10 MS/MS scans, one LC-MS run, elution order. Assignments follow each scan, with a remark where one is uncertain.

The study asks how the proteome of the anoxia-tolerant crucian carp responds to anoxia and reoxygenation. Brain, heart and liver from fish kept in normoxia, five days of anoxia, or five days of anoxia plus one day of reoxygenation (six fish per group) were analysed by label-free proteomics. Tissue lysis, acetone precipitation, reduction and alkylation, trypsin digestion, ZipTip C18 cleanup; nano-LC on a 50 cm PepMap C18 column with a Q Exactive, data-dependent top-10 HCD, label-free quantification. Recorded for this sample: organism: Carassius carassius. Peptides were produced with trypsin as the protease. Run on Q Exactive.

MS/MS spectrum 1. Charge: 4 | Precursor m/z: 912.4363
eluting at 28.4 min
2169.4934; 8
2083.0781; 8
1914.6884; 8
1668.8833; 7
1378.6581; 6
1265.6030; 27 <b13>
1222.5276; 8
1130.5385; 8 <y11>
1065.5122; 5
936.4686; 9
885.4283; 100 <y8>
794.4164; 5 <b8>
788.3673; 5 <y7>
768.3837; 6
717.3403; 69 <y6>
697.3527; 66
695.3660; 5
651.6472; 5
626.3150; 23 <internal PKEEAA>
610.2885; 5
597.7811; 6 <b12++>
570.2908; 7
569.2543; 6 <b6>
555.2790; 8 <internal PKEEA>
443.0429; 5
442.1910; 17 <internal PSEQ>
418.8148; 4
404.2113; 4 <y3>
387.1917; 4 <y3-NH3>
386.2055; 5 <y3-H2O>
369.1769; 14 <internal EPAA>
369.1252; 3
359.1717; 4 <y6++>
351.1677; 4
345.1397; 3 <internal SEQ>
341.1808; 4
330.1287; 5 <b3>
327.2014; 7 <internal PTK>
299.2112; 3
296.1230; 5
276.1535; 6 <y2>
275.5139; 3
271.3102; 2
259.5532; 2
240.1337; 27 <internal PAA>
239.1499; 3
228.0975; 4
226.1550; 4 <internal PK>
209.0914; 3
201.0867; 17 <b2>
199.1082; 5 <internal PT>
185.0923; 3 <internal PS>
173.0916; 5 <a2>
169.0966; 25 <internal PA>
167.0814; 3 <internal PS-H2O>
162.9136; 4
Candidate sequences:
1. AEEPAAPKEEAAAPAAEPTKPTEETGSTPAPSEQKE (prob. 90%)
PTMs: none
Formula: C154H244N40O62
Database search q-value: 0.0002

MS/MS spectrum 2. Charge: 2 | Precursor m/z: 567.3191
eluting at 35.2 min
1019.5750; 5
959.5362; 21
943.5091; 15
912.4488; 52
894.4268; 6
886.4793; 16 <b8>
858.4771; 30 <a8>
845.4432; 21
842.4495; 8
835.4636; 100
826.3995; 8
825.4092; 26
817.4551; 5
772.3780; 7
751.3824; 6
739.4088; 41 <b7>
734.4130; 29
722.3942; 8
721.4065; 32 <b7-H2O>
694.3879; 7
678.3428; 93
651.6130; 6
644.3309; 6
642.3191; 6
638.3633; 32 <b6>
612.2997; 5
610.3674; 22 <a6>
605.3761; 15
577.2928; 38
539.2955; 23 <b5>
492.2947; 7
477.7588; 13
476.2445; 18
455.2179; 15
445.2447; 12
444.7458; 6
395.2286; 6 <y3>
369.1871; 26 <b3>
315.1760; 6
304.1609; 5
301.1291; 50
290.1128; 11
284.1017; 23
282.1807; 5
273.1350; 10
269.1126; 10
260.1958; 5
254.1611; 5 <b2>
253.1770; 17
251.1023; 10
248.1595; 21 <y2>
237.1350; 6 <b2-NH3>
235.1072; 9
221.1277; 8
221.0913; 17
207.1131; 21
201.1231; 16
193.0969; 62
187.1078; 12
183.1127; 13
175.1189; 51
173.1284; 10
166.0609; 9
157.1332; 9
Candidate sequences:
1. RPDLGVTFTK (prob. 99%)
PTMs: none
Formula: C51H84N14O15
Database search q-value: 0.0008

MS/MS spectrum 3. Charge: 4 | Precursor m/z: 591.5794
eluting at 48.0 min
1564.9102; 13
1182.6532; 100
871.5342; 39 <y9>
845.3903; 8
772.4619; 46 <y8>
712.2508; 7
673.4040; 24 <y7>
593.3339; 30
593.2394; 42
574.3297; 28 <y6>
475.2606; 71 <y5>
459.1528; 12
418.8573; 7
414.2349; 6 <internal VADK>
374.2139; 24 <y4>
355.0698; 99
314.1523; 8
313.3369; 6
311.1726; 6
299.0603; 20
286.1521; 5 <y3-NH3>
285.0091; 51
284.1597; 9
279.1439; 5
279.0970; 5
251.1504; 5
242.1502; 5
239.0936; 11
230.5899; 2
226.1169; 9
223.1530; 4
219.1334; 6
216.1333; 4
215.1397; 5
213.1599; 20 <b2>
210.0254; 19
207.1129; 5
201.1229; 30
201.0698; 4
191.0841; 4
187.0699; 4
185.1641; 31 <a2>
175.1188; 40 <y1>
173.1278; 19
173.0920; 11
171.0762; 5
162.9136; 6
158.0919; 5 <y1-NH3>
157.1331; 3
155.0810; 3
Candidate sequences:
1. IVADKDYSVTANSKVVVVTAGAR (prob. 90%)
PTMs: none
Formula: C103H175N29O34
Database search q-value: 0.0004

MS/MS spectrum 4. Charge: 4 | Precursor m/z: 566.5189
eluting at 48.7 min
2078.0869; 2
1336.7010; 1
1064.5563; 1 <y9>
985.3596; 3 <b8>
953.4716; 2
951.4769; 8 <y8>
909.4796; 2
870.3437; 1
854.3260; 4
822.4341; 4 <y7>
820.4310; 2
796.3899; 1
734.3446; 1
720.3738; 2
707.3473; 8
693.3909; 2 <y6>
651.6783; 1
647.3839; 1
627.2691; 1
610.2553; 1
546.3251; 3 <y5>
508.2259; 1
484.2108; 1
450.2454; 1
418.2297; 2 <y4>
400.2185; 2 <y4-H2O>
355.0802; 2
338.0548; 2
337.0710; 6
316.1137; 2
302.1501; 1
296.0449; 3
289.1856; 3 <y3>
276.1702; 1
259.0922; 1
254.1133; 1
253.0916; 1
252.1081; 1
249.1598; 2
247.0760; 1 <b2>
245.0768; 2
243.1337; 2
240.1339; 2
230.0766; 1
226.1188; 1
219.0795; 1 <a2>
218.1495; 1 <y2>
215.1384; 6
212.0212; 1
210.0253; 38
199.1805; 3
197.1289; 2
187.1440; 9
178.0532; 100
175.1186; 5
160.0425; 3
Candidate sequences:
1. MDKDHNDEITLEEFKEAAK (prob. 90%)
PTMs: none
Formula: C96H151N25O36S
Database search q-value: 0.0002

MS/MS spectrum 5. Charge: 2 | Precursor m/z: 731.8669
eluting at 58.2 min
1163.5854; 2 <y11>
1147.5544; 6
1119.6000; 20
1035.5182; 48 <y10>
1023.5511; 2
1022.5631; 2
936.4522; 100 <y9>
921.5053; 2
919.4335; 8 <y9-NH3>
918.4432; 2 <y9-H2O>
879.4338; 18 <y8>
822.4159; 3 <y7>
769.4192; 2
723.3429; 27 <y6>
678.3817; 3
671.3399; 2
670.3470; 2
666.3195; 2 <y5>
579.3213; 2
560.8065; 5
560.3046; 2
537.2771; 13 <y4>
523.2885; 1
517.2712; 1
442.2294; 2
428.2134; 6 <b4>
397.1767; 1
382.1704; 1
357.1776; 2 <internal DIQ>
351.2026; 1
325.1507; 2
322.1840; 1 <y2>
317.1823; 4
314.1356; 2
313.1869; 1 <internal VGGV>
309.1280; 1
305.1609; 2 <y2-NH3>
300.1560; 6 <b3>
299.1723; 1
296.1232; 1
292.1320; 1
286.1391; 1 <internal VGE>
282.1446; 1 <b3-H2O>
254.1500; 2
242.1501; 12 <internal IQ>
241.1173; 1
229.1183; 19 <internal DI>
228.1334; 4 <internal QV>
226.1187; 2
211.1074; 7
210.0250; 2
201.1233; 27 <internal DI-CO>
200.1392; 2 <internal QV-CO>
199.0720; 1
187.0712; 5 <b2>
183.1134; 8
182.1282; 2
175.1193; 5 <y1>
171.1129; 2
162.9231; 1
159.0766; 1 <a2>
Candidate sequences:
1. ADIQVGGVGESQFR (prob. 99%)
PTMs: none
Formula: C62H99N19O22
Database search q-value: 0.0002

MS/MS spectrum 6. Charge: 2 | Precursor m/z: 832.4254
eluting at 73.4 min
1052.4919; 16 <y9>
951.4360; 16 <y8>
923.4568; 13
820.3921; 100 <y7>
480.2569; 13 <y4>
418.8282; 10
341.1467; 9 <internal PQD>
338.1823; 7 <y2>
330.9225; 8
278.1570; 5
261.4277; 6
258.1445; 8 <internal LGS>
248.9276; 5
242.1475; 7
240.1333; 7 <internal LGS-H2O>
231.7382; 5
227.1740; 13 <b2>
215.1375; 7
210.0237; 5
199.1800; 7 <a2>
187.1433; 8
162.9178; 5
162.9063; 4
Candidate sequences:
1. ILGSLQTMPQDAAYR (prob. 90%)
PTMs: none
Formula: C72H118N20O23S
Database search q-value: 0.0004

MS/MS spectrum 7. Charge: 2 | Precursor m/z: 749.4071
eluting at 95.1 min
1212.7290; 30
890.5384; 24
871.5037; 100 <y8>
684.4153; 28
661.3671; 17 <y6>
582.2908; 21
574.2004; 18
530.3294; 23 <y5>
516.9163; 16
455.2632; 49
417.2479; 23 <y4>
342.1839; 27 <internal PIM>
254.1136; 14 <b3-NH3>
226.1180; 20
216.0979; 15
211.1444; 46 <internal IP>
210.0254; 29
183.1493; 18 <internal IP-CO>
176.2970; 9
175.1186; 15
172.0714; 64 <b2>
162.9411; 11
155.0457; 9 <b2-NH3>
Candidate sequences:
1. GNVENIPIMLVGNK (prob. 90%)
PTMs: none
Formula: C65H112N18O20S
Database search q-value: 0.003

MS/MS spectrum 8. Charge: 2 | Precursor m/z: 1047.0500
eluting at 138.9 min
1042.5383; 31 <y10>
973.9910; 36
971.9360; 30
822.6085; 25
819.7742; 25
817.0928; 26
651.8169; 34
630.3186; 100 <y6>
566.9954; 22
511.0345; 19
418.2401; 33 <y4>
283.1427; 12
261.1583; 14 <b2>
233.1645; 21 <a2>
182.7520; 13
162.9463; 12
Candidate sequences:
1. FLEVQYLTGGLIEPDVSGR (prob. 60%)

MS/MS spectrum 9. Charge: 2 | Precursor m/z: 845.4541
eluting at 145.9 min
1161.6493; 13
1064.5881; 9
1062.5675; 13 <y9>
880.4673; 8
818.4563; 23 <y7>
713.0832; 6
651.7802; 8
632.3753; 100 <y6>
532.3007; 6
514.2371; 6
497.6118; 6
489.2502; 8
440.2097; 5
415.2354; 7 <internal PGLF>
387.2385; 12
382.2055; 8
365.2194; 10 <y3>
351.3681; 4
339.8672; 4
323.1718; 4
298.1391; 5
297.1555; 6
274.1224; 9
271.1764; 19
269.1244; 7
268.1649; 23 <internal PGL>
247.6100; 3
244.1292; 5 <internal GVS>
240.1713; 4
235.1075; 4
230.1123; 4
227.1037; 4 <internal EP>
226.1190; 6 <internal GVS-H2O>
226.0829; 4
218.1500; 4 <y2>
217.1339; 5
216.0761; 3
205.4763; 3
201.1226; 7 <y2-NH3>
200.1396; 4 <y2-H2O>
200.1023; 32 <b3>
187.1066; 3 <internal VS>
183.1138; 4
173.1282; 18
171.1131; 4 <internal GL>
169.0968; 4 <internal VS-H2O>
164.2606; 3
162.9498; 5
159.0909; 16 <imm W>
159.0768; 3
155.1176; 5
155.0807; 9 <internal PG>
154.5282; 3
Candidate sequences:
1. AAGVSIEPFWPGLFAK (prob. 90%)
PTMs: none
Formula: C83H120N18O20
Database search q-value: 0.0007

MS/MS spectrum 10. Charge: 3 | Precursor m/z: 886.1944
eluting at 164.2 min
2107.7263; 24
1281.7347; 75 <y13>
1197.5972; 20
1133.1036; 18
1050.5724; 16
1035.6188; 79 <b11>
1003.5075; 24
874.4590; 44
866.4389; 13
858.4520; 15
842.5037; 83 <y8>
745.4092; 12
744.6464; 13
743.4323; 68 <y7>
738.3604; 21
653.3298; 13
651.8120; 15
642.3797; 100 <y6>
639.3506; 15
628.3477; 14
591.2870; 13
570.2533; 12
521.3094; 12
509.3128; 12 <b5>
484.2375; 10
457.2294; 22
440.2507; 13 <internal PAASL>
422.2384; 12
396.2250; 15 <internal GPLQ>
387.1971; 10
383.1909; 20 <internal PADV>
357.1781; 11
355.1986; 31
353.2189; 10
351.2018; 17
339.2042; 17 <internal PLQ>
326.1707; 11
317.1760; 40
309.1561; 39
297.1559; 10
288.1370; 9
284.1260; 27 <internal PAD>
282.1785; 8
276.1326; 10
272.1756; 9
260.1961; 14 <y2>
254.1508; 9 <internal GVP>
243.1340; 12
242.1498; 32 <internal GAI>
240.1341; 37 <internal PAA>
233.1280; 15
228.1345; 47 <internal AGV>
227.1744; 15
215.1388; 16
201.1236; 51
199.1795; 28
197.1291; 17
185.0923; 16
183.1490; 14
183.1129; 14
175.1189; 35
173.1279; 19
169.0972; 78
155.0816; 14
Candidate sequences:
1. LGPLQLLTAGAIAGVPAASLVTPADVIK (prob. 90%)
PTMs: none
Formula: C122H210N30O35
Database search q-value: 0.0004